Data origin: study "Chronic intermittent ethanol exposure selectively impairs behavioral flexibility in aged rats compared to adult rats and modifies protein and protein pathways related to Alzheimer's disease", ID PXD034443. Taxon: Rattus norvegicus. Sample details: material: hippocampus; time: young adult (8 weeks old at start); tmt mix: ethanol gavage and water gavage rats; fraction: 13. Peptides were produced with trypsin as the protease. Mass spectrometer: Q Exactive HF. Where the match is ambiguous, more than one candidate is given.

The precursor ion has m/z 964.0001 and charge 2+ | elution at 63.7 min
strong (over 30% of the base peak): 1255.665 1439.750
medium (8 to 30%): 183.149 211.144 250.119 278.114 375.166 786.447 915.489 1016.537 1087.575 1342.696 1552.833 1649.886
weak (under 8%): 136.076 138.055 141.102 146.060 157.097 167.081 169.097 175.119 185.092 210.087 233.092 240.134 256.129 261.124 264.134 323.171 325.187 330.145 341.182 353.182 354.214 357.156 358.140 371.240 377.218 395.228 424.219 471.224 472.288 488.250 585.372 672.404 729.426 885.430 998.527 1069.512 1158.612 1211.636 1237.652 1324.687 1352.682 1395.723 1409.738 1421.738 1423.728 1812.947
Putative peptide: NYPLPSPAATEGGSLTPVR (confidence 99%)
Modifications: none; Calculated monoisotopic mass: 1925.9847 Da; Bond coverage: 17 of 18; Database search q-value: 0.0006; Protein: Regulatory associated protein of MTOR, complex 1 (Rptor, D3ZDU2); Location: 709-727; Precursor neutral mass: 1925.986 Da; Order taken from the database: P17-V18
Ion assignments:
m/z 1439.750: y15
m/z 1255.665: y13
m/z 250.119: a2
m/z 375.166: b3
m/z 1016.537: y10
m/z 786.447: y8
m/z 1649.886: y17
m/z 1087.575: y11
m/z 183.149: int PL-28
m/z 1342.696: y14
m/z 915.489: y9
m/z 211.144: int PL
m/z 278.114: b2
m/z 1552.833: y16
m/z 1158.612: y12
m/z 1421.738: y15-18
m/z 136.076: imm Y
m/z 371.240: y3
m/z 1237.652: y13-18
m/z 185.092: int PS
m/z 169.097: int PA
m/z 240.134: int PAA
m/z 157.097: int PS-28
m/z 395.228: int PLPS
m/z 729.426: y7
m/z 353.182: int PSPA
m/z 175.119: y1
m/z 424.219: int PSPAA
m/z 472.288: y4
m/z 358.140: b3-17
m/z 471.224: b4-17
m/z 1324.687: y14-18
m/z 141.102: int PA-28
m/z 672.404: y6
m/z 354.214: y3-17
m/z 261.124: int YP
m/z 167.081: int PS-18
m/z 341.182: int PAAT
m/z 357.156: b3-18
m/z 488.250: b4
m/z 585.372: y5
m/z 1812.947: y18
m/z 256.129: int SPA
m/z 998.527: y10-18